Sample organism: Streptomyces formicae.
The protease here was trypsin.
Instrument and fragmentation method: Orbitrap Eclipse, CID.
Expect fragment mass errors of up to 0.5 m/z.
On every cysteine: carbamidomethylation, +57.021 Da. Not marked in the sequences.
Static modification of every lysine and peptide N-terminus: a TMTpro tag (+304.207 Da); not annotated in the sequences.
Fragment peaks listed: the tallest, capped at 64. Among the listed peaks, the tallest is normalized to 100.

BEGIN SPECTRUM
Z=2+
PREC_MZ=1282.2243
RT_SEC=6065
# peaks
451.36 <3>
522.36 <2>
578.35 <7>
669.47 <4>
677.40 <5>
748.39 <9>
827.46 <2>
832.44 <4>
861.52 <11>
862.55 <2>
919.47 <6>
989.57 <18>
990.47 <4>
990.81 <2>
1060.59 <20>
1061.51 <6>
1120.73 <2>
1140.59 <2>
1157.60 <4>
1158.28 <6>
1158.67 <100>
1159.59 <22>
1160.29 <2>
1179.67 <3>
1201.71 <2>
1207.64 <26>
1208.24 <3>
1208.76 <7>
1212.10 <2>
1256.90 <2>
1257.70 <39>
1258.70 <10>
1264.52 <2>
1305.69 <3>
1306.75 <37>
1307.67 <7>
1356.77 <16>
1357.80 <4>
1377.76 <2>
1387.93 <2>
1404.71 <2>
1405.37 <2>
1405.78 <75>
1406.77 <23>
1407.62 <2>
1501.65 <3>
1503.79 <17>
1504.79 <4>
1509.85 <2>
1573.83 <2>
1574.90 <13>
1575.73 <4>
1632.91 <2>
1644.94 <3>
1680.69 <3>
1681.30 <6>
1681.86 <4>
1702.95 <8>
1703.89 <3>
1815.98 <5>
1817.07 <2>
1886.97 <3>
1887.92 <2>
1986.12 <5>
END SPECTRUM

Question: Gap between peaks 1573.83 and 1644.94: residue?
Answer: Between the peaks lies a gap of 71.11, matching alanine (A), for which the residue mass is 71.04.

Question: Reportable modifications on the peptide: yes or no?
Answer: No.

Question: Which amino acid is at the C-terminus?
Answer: Lysine, i.e. K.

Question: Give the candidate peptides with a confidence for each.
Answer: TGDVALQAFVVPAASYFAK
Confidence in the match: 0.99

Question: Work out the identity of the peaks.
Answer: 451.36 [y1], 522.36 [y2], 669.47 [y3], 832.44 [y4], 919.47 [y5], 1158.67 [y8], 1257.70 [y9], 1356.77 [y10], 1503.79 [y11], 1574.90 [y12], 1702.95 [y13], 1815.98 [y14], 1886.97 [y15], 1986.12 [y16], 578.35 [b3], 677.40 [b4], 748.39 [b5], 861.52 [b6], 989.57 [b7], 1060.59 [b8], 1207.64 [b9], 1306.75 [b10], 1405.78 [b11], 1573.83 [b13], 1644.94 [b14], 1140.59 [y8-H2O], 1179.67 [a9], 1377.76 [a11], 862.55 [b6 M+1], 1159.59 [y8 M+1], 1258.70 [y9 M+1], 1307.67 [b10 M+1], 1357.80 [y10 M+1], 1406.77 [b11 M+1], 1504.79 [y11 M+1], 1575.73 [y12 M+1], 1703.89 [y13 M+1], 1817.07 [y14 M+1], 1887.92 [y15 M+1]